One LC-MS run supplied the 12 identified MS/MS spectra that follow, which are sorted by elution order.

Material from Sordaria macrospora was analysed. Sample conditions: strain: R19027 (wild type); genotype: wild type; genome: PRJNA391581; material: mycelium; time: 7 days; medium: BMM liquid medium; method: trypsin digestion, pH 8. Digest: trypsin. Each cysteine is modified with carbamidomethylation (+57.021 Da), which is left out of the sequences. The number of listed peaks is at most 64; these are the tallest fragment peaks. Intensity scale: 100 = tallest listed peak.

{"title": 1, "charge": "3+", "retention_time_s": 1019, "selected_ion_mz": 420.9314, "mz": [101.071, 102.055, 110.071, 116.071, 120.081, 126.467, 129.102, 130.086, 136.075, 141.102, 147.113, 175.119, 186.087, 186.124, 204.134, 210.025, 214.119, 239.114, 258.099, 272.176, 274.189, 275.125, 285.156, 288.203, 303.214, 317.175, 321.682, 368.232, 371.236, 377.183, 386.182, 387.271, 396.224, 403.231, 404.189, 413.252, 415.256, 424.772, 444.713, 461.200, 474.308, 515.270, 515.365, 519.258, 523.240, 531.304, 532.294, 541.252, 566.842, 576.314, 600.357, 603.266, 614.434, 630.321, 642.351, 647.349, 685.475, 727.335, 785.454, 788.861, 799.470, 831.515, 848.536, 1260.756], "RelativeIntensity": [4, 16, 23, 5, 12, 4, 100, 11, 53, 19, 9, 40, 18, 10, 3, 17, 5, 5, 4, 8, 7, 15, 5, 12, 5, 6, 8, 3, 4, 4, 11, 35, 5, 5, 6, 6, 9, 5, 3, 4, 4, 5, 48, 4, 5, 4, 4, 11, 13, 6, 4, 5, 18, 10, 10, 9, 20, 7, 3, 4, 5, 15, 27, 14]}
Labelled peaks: 136.08 is immonium Y, 175.12 is y1, 186.09 is int. AN, 186.12 is int. NV-CO, 214.12 is int. NV, 285.16 is int. ANV, 288.20 is y2, 377.18 is int. NVY, 387.27 is y3, 396.22 is b4-NH3, 413.25 is b4, 415.26 is parent-NH3+++, 424.77 is y7++, 474.31 is y8++, 515.37 is y4, 566.84 is y10++, 576.31 is b5, 614.43 is y5, 630.32 is b6-NH3, 647.35 is b6, 685.48 is y6, 831.52 is y7-NH3, 848.54 is y7
Likeliest peptide: KANVYAVKVLR
P(correct): 99%
Modifications: none
Monoisotopic mass: 1259.7714 Da
Matched intensity: 49%
Protein match: Uncharacterized protein (SMACR_01351, A0A8S8ZR45)
Order taken from the database: A2-N3

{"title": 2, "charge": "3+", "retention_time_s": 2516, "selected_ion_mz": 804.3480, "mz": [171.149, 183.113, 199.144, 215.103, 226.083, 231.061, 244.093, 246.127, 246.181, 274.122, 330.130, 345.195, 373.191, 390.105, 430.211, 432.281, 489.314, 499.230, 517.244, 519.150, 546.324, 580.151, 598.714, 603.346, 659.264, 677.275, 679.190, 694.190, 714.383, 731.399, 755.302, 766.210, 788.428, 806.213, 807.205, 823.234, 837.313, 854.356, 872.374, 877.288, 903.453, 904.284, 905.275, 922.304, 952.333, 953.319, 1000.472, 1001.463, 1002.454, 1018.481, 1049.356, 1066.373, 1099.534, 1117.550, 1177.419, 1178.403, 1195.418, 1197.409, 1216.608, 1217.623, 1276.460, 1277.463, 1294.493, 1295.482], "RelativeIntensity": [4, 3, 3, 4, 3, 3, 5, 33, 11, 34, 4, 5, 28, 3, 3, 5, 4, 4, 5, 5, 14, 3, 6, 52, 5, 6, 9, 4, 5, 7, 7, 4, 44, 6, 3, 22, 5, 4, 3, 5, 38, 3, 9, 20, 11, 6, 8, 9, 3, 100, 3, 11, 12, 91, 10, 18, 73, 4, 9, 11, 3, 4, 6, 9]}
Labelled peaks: 171.15 is int. VV-CO, 199.14 is int. VV, 215.10 is int. VD, 226.08 is int. NE-H2O, 231.06 is int. DD, 244.09 is int. NE, 246.13 is a2, 246.18 is y2, 274.12 is b2, 330.13 is int. VDD, 345.20 is a3, 373.19 is b3, 390.11 is int. CDN, 430.21 is b4, 432.28 is y4, 499.23 is b5-H2O, 517.24 is b5, 519.15 is int. CDNE, 546.32 is y6, 603.35 is y7, 659.26 is b6-H2O, 677.28 is b6, 714.38 is y8-NH3, 731.40 is y8, 788.43 is y9, 837.31 is b7, 903.45 is y10, 952.33 is b8, 1000.47 is y11-H2O, 1001.46 is y11-NH3, 1018.48 is y11, 1049.36 is b9-NH3, 1066.37 is b9, 1099.53 is y12-H2O, 1117.55 is y12, 1195.42 is b10, 1216.61 is y13, 1277.46 is b11-NH3, 1294.49 is b11
Likeliest peptide: CLVGSCCDNEVVDDGQGGGSVVK
P(correct): 99%
Modifications: only the fixed ones
Monoisotopic mass: 2410.0199 Da
Matched intensity: 79%
Protein match: Uncharacterized protein (SMACR_12854, A0A8S8ZPC1)
Order taken from the database: C1-L2, S20-V21, V22-K23

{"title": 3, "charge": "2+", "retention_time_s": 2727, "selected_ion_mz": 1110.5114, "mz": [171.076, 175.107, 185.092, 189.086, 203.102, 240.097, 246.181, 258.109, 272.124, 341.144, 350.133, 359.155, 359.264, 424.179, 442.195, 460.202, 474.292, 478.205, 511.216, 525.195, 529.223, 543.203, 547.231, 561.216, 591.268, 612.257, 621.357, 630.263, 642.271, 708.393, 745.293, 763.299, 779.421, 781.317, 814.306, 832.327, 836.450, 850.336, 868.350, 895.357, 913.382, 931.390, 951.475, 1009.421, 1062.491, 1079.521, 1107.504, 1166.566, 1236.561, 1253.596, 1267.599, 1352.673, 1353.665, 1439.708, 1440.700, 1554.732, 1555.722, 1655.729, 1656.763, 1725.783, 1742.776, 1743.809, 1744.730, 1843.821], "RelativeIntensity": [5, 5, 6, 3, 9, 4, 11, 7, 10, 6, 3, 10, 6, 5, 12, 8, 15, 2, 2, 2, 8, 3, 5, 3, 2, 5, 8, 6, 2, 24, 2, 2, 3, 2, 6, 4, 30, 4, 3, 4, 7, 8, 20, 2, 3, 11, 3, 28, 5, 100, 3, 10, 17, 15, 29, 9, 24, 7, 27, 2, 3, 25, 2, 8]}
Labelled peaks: 171.08 is int. TS-H2O, 175.11 is a2, 185.09 is b2-H2O, 189.09 is int. TS, 203.10 is b2, 246.18 is y2, 272.12 is b3-H2O, 350.13 is int. SFD, 359.16 is b4-H2O, 359.26 is y3, 460.20 is b5-H2O, 474.29 is y4, 478.21 is b5, 547.23 is b6-H2O, 621.36 is y5, 708.39 is y6, 763.30 is b8-H2O, 779.42 is y7, 781.32 is b8, 836.45 is y8, 850.34 is b9-H2O, 868.35 is b9, 951.48 is y9, 1062.49 is y10-NH3, 1079.52 is y10, 1166.57 is y11, 1236.56 is y12-NH3, 1253.60 is y12, 1352.67 is y13, 1439.71 is y14, 1554.73 is y15, 1725.78 is y17-NH3, 1742.78 is y17, 1843.82 is y18
Likeliest peptide: TTSSTSTDSVSSQDGASFDIVK
P(correct): 99%
Modifications: none
Monoisotopic mass: 2219.0077 Da
Matched intensity: 62%
Protein match: Translation initiation factor eIF2B subunit alpha (SMACR_01798, A0A8S9A2V9)
Order taken from the database: S6-T7, V21-K22

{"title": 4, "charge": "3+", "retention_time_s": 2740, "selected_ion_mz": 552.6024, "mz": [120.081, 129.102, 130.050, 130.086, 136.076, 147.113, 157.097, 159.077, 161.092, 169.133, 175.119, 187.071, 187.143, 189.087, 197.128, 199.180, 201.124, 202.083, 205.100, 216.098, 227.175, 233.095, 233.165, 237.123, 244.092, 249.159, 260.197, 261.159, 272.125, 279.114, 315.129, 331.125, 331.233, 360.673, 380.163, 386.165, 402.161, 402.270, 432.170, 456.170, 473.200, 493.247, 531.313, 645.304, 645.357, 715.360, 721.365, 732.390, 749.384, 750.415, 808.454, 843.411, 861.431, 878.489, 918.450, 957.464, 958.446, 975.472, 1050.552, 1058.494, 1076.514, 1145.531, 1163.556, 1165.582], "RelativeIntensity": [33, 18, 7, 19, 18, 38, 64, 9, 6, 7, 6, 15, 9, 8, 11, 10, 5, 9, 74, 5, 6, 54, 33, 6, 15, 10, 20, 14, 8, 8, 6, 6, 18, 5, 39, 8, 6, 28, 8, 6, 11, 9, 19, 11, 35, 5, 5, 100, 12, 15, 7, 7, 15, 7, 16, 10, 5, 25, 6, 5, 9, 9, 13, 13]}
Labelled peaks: 120.08 is immonium F, 129.10 is y1-H2O, 130.09 is y1-NH3, 147.11 is y1, 159.08 is int. TG, 161.09 is int. ST-CO, 187.07 is int. GE, 189.09 is int. ST, 201.12 is int. LS, 202.08 is int. SN, 205.10 is a2, 216.10 is int. TGG, 233.10 is b2, 233.17 is int. FL-CO, 244.09 is int. NE, 260.20 is y2, 261.16 is int. FL, 272.13 is int. EAA, 279.11 is int. MF, 315.13 is int. NEA, 331.13 is int. ESN, 331.23 is y3, 380.16 is b3, 386.17 is int. NEAA, 402.16 is int. SNEA, 402.27 is y4, 493.25 is b4, 531.31 is y5, 645.36 is y6, 715.36 is y7-NH3, 732.39 is y7, 843.41 is y8-H2O, 861.43 is y8, 918.45 is y9, 957.46 is y10-H2O, 958.45 is y10-NH3, 975.47 is y10, 1076.51 is y11, 1145.53 is y12-H2O, 1163.56 is y12
Likeliest peptide: TMFLSTGGESNEAAIK
P(correct): 99%
Modifications: none
Monoisotopic mass: 1654.7872 Da
Matched intensity: 75%
Protein match: 2,2-dialkylglycine decarboxylase (SMACR_07315, A0A8S8ZDS0)
Order taken from the database: T1-M2

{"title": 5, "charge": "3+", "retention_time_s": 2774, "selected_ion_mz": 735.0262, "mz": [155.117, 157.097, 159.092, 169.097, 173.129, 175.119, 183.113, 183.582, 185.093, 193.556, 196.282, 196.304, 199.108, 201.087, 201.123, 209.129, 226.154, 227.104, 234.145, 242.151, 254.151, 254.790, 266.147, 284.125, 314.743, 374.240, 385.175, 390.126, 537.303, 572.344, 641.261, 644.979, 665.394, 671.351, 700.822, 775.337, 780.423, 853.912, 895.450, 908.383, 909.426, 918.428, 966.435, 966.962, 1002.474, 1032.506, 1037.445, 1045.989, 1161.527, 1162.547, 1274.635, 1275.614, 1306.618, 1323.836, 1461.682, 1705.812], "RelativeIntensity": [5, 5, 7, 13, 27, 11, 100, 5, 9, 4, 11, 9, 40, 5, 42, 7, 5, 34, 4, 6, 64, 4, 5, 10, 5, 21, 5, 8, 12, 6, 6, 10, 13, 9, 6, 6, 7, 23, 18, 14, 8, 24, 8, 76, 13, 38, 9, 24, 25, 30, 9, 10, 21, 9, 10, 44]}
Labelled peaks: 159.09 is immonium W, 169.10 is int. AP, 173.13 is a2, 183.11 is b2-H2O, 199.11 is int. PE-CO, 201.12 is b2, 227.10 is int. PE, 254.15 is b3-H2O, 284.13 is int. PEG, 374.24 is y4, 537.30 is y5, 665.39 is y6, 780.42 is y7, 895.45 is y8, 909.43 is y16-NH3++, 1032.51 is y9, 1274.64 is y11, 1705.81 is y15
Likeliest peptide: LSAPEGTSWLEHDDKYGGLK
P(correct): 90%
Modifications: none
Monoisotopic mass: 2202.0593 Da
Matched intensity: 53%
Protein match: Heterokaryon incompatibility domain-containing protein (SMACR_08522, A0A8S8ZHQ2)
Order taken from the database: L1-S2, A3-E5, G6-W9, L10-E11, G17-K20

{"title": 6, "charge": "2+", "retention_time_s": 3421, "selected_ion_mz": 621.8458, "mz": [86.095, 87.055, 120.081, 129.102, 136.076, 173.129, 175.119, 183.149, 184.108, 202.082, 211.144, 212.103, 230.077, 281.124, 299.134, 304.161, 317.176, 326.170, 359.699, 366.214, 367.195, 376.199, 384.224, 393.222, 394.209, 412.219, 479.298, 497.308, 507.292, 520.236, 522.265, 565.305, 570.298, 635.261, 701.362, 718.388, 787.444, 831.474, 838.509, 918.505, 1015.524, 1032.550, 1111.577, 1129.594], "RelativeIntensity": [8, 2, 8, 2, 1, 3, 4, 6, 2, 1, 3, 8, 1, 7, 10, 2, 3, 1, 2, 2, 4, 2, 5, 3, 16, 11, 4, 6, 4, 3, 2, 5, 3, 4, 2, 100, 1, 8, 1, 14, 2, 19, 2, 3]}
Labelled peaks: 86.10 is immonium L/I, 87.06 is immonium N, 120.08 is immonium F, 175.12 is y1, 183.15 is a2, 184.11 is int. PN-CO, 202.08 is int. NS, 211.14 is b2, 212.10 is int. PN, 281.12 is int. PNS-H2O, 299.13 is int. PNS, 326.17 is int. PVE, 359.70 is y6++, 376.20 is y3-NH3, 384.22 is a4, 393.22 is y3, 394.21 is b4-H2O, 412.22 is b4, 507.29 is b5-H2O, 522.27 is y4, 565.31 is y10++, 701.36 is y6-NH3, 718.39 is y6, 831.47 is y7, 918.51 is y8, 1015.52 is y9-NH3, 1032.55 is y9, 1111.58 is y10-H2O, 1129.59 is y10
Likeliest peptide: LPNSIPVEAFR
P(correct): 99%
Modifications: none
Monoisotopic mass: 1241.6768 Da
Matched intensity: 87%
Protein match: BTB domain-containing protein (SMACR_02907, A0A8S8ZYY8)
Order taken from the database: P6-V7, A9-F10

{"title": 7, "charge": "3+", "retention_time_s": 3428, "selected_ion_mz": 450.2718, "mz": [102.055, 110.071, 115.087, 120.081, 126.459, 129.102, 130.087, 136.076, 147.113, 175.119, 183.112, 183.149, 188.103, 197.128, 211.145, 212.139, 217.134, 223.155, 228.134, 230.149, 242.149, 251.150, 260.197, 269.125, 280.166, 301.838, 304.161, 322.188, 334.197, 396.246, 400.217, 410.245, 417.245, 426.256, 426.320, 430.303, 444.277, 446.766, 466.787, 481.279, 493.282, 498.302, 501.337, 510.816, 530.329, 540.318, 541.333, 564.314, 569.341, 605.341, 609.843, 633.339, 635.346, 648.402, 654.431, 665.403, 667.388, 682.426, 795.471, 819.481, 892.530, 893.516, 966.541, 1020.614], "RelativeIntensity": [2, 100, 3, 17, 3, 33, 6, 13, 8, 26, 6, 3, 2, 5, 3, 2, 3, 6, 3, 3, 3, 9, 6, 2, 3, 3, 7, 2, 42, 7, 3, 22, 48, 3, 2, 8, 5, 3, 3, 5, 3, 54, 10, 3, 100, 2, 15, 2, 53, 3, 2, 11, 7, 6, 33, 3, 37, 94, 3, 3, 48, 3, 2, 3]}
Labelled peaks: 102.06 is immonium E, 110.07 is immonium H, 175.12 is y1, 223.16 is int. LH-CO, 251.15 is int. LH, 304.16 is y2, 322.19 is int. ALH, 334.20 is y5++, 400.22 is y3-NH3, 410.25 is b7++, 417.25 is y3, 426.26 is y7++, 466.79 is b8++, 481.28 is b4-NH3, 498.30 is b4, 530.33 is y4, 540.32 is y9++, 569.34 is b5, 654.43 is a6, 665.40 is b6-NH3, 667.39 is y5, 682.43 is b6, 819.48 is b7, 966.54 is y8
Likeliest peptide: RILDALHLLER
P(correct): 99%
Modifications: none
Monoisotopic mass: 1347.7987 Da
Matched intensity: 71%
Protein match: ZW10 C-terminal helical domain-containing protein (SMACR_03975, A0A8S9A4C1)
Order taken from the database: R1-I2

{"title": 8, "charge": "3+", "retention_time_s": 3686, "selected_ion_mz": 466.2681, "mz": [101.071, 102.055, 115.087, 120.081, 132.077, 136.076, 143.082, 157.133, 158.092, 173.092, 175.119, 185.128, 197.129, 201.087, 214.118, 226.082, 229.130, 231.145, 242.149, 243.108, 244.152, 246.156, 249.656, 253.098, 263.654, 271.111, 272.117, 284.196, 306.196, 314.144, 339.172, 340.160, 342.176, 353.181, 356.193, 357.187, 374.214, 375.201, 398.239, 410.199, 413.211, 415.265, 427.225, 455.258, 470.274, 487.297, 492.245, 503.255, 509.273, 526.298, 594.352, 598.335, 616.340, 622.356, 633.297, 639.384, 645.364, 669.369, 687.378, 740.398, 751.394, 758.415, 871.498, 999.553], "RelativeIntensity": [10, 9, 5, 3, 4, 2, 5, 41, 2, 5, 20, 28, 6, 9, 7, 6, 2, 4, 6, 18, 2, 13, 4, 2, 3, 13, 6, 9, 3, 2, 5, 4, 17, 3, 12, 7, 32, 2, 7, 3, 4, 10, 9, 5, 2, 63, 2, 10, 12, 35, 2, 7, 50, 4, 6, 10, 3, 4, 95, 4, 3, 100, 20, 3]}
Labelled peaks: 101.07 is immonium Q, 102.06 is immonium E, 115.09 is int. AA-CO, 143.08 is int. AA, 157.13 is a2, 158.09 is y1-NH3, 173.09 is int. AE-CO, 175.12 is y1, 185.13 is b2, 201.09 is int. AE, 214.12 is int. VN, 229.13 is y2-NH3, 242.15 is int. QI, 243.11 is int. NQ, 244.15 is y4++, 246.16 is y2, 284.20 is b3, 342.18 is int. VNQ, 356.19 is int. NQI, 357.19 is y3-NH3, 374.21 is y3, 398.24 is b4, 455.26 is int. LVNQ, 470.27 is y4-NH3, 487.30 is y4, 509.27 is b5-NH3, 526.30 is b5, 598.34 is y5-H2O, 616.34 is y5, 622.36 is b6-NH3, 639.38 is b6, 669.37 is y6-H2O, 687.38 is y6, 740.40 is y7-H2O, 758.42 is y7, 871.50 is y8, 999.55 is y9
Likeliest peptide: ALVNQIAAEIQAR
P(correct): 99%
Modifications: none
Monoisotopic mass: 1395.7834 Da
Matched intensity: 85%
Protein match: DEAD/DEAH box helicase (SMACR_01134, A0A8S8ZM46)
Order taken from the database: A1-L2

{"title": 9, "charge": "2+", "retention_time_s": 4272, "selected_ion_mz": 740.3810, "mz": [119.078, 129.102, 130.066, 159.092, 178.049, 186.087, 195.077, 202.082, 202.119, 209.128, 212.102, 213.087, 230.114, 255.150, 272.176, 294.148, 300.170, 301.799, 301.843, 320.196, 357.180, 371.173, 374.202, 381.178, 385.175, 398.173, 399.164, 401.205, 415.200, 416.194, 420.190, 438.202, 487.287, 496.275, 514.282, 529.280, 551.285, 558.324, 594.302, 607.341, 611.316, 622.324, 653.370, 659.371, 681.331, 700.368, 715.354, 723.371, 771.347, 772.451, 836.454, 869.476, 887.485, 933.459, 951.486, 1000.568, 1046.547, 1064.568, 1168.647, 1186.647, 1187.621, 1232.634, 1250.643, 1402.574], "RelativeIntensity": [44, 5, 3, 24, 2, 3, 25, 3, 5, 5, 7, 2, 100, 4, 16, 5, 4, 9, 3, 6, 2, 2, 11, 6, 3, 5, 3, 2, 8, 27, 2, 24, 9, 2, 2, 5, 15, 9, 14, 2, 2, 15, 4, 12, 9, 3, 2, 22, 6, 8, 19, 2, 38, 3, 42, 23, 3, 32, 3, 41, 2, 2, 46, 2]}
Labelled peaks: 129.10 is y1-H2O, 159.09 is immonium W, 202.12 is a2, 212.10 is b2-H2O, 213.09 is b2-NH3, 230.11 is b2, 272.18 is int. WL-CO, 294.15 is y2, 300.17 is int. WL, 374.20 is y4-CH4SO, 381.18 is y3, 399.16 is b3-NH3, 401.21 is int. DLTA, 415.20 is int. WLD, 416.19 is b3, 420.19 is y4-H2O, 438.20 is y4, 487.29 is y5-CH4SO, 529.28 is b4, 551.29 is y5, 558.32 is y6-CH4SO, 622.32 is y6, 659.37 is y7-CH4SO, 723.37 is y7, 836.45 is y8, 887.49 is y9-CH4SO, 951.49 is y9, 1000.57 is y10-CH4SO, 1046.55 is y10-H2O, 1064.57 is y10, 1186.65 is y11-CH4SO, 1232.63 is y11-H2O, 1250.64 is y11
Likeliest peptide: TQWLDLTALGSM[Oxidation]K
P(correct): 99%
Modifications: oxidation on M12
Monoisotopic mass: 1478.7439 Da
Matched intensity: 76%
Protein match: Uncharacterized protein (SMACR_03263, A0A8S9A4U6)
Order taken from the database: T1-Q2, M12-K13

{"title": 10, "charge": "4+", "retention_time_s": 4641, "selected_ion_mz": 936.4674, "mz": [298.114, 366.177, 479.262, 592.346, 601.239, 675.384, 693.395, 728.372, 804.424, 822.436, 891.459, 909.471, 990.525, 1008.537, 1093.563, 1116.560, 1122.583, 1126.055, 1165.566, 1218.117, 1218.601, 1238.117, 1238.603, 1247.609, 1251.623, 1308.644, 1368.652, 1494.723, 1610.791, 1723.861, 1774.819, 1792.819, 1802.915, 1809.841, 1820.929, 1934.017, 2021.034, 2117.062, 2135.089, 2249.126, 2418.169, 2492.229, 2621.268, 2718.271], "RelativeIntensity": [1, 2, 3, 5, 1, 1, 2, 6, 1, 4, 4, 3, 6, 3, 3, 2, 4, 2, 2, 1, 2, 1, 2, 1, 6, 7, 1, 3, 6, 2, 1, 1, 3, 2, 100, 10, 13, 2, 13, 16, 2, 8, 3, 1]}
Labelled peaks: 366.18 is b3, 479.26 is b4, 592.35 is b5, 675.38 is b6-H2O, 693.40 is b6, 728.37 is y6, 804.42 is b7-H2O, 822.44 is b7, 891.46 is b8-H2O, 909.47 is b8, 990.53 is b9-H2O, 1008.54 is b9, 1116.56 is y20-NH3++, 1122.58 is b10, 1165.57 is y10, 1218.12 is y21++, 1238.12 is y22-NH3++, 1251.62 is b11, 1308.64 is b12, 1494.72 is b13, 1610.79 is y14, 1792.82 is b16-NH3, 1802.92 is y16-H2O, 1809.84 is b16, 1820.93 is y16, 1934.02 is y17, 2021.03 is y18, 2117.06 is y19-H2O, 2135.09 is y19, 2249.13 is y20, 2418.17 is y21-NH3, 2492.23 is y22, 2621.27 is y23, 2718.27 is y24-NH3
Likeliest peptide: HLDILTESVNEGWNNSIPLTSTRPQPDYSVGFR
P(correct): 99%
Modifications: none
Monoisotopic mass: 3741.8387 Da
Matched intensity: 94%
Protein match: DUF7924 domain-containing protein (SMACR_08776, A0A8S8ZJN9)
Order taken from the database: H1-D3, P18-L19, T20-R23, P24-D27, Y28-R33

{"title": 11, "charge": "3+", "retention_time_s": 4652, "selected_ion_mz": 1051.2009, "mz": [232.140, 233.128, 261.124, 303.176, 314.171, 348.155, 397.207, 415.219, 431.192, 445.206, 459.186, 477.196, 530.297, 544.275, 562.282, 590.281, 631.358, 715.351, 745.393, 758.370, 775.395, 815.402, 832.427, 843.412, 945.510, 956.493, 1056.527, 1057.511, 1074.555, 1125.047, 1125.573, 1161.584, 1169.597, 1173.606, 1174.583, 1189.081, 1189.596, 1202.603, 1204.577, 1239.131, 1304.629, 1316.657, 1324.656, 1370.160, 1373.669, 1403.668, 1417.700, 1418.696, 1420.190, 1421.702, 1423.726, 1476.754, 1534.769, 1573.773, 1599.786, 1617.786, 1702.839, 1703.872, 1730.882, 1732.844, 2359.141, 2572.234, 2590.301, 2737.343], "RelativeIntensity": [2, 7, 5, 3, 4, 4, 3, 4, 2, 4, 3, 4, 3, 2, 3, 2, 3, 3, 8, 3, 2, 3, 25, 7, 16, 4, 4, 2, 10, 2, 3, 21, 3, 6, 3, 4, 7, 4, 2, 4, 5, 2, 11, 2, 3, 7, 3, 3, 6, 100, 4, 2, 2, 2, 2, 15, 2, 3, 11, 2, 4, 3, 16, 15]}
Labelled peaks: 232.14 is y2, 233.13 is int. PY-CO, 261.12 is int. PY, 303.18 is y3, 314.17 is b3, 348.16 is int. AFE, 397.21 is b4-H2O, 415.22 is b4, 445.21 is int. PAFE, 477.20 is int. PYSE, 530.30 is y5, 544.28 is b5-H2O, 562.28 is b5, 590.28 is int. PYSEI, 631.36 is y6, 745.39 is y7, 758.37 is b7-NH3, 775.40 is b7, 815.40 is y8-NH3, 832.43 is y8, 945.51 is y9, 1056.53 is y10-H2O, 1057.51 is y10-NH3, 1074.56 is y10, 1125.05 is y20++, 1161.58 is y11, 1173.61 is b10, 1189.08 is y21++, 1324.66 is y12, 1403.67 is y13-H2O, 1421.70 is y13, 1534.77 is y14, 1599.79 is b14-H2O, 1617.79 is b14, 1730.88 is b15, 2359.14 is y21-H2O, 2590.30 is y23, 2737.34 is y24
Likeliest peptide: AELTFNVQNRPAFEIPYSEISNTNLAGR
P(correct): 99%
Modifications: none
Monoisotopic mass: 3150.5734 Da
Matched intensity: 80%
Protein match: FACT complex subunit POB3 (SMACR_02295, A0A8S8ZKF7)
Order taken from the database: A1-L3, N6-V7, N9-R10, P11-E14, N24-L25, G27-R28

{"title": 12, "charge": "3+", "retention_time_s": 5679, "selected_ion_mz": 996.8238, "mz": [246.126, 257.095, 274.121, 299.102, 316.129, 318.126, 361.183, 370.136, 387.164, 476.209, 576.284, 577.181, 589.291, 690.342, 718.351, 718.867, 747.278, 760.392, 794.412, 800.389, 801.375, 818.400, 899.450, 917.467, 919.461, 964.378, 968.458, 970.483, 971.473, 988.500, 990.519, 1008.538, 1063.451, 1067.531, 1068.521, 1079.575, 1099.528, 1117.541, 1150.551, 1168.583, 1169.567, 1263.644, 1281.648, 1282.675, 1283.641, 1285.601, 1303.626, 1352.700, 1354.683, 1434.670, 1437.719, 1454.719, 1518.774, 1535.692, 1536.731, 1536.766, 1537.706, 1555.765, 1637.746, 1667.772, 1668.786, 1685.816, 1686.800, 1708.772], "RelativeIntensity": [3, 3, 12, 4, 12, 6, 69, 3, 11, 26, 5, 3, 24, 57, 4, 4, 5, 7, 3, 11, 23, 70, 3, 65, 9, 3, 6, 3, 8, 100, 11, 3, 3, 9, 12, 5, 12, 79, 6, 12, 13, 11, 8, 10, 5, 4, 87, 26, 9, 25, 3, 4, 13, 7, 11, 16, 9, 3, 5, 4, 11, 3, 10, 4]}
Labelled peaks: 246.13 is a2, 274.12 is b2, 316.13 is int. WE, 318.13 is int. MW, 361.18 is y3, 387.16 is int. WEA, 476.21 is y4, 576.28 is b11-NH3++, 589.29 is y5, 690.34 is y6, 718.87 is b14-NH3++, 800.39 is y7-H2O, 801.38 is y7-NH3, 818.40 is y7, 899.45 is y8-H2O, 917.47 is y8, 968.46 is b9, 970.48 is y9-H2O, 971.47 is y9-NH3, 988.50 is y9, 1067.53 is b10, 1099.53 is y10-H2O, 1117.54 is y10, 1150.55 is b11-H2O, 1168.58 is b11, 1263.64 is b12-H2O, 1281.65 is b12, 1285.60 is y11-H2O, 1303.63 is y11, 1352.70 is b13, 1434.67 is y12, 1535.69 is y13, 1536.77 is b15-H2O, 1668.79 is b16-NH3, 1685.82 is b16
Likeliest peptide: LCGTNALTHVTLATTMWEAVQTLDGER
P(correct): 99%
Modifications: only the fixed ones
Monoisotopic mass: 2987.4481 Da
Matched intensity: 82%
Protein match: G domain-containing protein (SMACR_06945, A0A8S8ZGE2)
Order taken from the database: L1-C2, G3-H9, G25-R27